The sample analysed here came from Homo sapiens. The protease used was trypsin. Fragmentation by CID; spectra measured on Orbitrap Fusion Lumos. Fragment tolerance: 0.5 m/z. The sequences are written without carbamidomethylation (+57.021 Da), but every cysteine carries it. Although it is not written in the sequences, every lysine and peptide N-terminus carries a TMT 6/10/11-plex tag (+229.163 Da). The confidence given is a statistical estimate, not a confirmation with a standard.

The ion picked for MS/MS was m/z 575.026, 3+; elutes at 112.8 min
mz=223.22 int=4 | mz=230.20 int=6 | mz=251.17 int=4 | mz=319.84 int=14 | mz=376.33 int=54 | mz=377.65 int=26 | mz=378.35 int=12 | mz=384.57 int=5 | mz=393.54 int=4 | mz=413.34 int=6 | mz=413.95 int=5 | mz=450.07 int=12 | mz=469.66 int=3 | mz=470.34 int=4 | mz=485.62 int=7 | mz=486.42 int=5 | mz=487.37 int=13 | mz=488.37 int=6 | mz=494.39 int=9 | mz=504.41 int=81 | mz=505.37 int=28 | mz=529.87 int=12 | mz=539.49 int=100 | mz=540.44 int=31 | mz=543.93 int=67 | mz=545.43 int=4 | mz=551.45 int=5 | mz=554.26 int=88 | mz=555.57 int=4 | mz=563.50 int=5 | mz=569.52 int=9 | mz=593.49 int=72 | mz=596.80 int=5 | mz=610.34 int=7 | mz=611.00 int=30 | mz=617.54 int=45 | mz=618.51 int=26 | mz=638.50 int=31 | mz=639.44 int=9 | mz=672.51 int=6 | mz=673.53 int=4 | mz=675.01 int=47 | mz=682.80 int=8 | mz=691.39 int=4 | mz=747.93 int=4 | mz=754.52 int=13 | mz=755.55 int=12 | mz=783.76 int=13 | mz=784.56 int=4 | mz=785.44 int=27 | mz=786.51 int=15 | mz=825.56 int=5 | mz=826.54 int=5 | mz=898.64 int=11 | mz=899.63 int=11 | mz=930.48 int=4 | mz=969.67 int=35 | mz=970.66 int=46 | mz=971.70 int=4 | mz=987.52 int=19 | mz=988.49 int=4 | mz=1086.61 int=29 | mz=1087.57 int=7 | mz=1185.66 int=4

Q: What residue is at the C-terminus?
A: Lysine, K.

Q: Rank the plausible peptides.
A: LQGGSILAHIQK
Chance of being right: 0.99
Alternative assignments: none close

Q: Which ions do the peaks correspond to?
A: 376.33 = y1, 413.34 = y5^2, 450.07 = b7^2, 487.37 = y2-17, 488.37 = y2-17 M+1, 504.41 = y2, 505.37 = y2 M+1, 554.26 = b9^2, 610.34 = b10^2, 617.54 = y3, 672.51 = b5, 754.52 = y4, 785.44 = b6, 786.51 = b6 M+1, 825.56 = y5, 898.64 = b7, 969.67 = b8